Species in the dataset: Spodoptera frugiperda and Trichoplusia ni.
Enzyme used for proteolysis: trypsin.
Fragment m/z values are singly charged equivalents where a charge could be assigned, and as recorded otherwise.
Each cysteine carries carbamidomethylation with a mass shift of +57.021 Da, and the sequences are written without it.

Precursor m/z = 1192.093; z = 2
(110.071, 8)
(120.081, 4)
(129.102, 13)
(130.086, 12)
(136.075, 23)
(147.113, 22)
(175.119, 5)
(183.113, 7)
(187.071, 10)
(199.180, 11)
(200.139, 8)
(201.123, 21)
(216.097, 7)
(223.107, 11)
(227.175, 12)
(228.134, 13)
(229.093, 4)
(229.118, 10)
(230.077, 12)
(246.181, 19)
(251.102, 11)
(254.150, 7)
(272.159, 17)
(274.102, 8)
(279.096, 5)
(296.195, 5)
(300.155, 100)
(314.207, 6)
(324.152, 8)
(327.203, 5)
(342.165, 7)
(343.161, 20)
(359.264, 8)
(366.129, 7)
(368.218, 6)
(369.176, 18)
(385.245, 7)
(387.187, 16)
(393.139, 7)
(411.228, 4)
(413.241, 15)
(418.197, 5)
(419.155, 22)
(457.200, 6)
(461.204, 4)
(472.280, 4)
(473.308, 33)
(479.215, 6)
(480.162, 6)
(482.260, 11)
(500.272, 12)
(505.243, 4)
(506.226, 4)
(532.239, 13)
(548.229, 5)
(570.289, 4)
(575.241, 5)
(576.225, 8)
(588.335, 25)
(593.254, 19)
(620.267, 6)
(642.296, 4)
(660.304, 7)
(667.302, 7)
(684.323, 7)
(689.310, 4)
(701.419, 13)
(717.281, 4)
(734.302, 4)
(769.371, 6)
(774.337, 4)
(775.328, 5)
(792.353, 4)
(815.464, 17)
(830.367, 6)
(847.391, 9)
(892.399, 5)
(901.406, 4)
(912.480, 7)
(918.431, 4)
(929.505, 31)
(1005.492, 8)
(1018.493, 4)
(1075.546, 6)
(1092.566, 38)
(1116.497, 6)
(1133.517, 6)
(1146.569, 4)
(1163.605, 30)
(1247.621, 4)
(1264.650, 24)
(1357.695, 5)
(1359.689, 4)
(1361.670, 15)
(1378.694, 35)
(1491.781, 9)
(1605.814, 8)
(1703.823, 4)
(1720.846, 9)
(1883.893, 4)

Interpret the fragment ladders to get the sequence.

For precursor m/z 1192.093 and charge 2+: neutral mass 2382.171 Da.

y series read C-terminus first; origin at water plus a proton (19.018):
y1 147.113: +128.095 = K
y2 246.181: +99.068 = V
y3 359.264: +113.083 = L/I
y4 473.308: +114.044 = N
y5 588.335: +115.027 = D
y6 701.419: +113.084 = L/I
y7 815.464: +114.045 = N
y8 929.505: +114.041 = N
y9 1092.566: +163.061 = Y
y10 1163.605: +71.039 = A
y11 1264.650: +101.045 = T
y12 1378.694: +114.044 = N
y13 1491.781: +113.087 = L/I
y14 1605.814: +114.033 = N
y15 1720.846: +115.032 = D
From the last y ion up to MH+: 662.33 = residues not identified by this step

We read the b series from the N-terminus, starting from a proton (1.007):
b(n) 187.071: +186.064 = a gap consistent with W, or A + D, or E + G
b(n) 300.155: +113.084 = L/I
b(n) 413.241: +113.086 = L/I
b(n) 500.272: +87.031 = S
b(n) 892.399: +392.127 = residues not identified by this step
b(n) 1005.492: +113.093 = L/I

From b 500.272, y 1720.846 and the neutral mass: 163.07 = Y

Putting the steps together: [gap 186.064]LLSYDNLNTAYNNLDNLVK. This is not a full sequence. L = Leu or Ile.

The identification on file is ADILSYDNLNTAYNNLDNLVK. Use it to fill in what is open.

- AD: calculated 186.064, observed 186.064
Peptide mass: 2382.170 Da (calculated).

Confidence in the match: 0.99
What each peak is: y1-H2O at 129.102, y1-NH3 at 130.086, immonium Y at 136.075, y1 at 147.113, internal LS-H2O at 183.113, b2 at 187.071, internal IL-CO at 199.180, internal NL-CO at 200.139, internal LS at 201.123, internal NT at 216.097, internal SY-CO at 223.107, internal IL at 227.175, internal NL at 228.134, internal NN at 229.093, internal DI at 229.118, internal DN at 230.077, y2 at 246.181, internal SY at 251.102, a3 at 272.159, internal YD at 279.096, internal ILS-H2O at 296.195, b3 at 300.155, internal ILS at 314.207, internal NLV at 327.203, internal DNL at 343.161, y3 at 359.264, internal SYD at 366.129, a4 at 385.245, internal YDN at 393.139, b4 at 413.241, internal DNLN at 457.200, y4 at 473.308, internal LSYD at 479.215, b5-H2O at 482.260, b5 at 500.272, internal YNNL at 505.243, internal YDNL at 506.226, y5 at 588.335, y6 at 701.419, y7 at 815.464, b8 at 892.399, y8-NH3 at 912.480, y8 at 929.505, b9 at 1005.492, y9-NH3 at 1075.546, y9 at 1092.566, y10-NH3 at 1146.569, y10 at 1163.605, y11-NH3 at 1247.621, y11 at 1264.650, y12-NH3 at 1361.670, y12 at 1378.694, y13 at 1491.781, y14 at 1605.814, y15-NH3 at 1703.823, y15 at 1720.846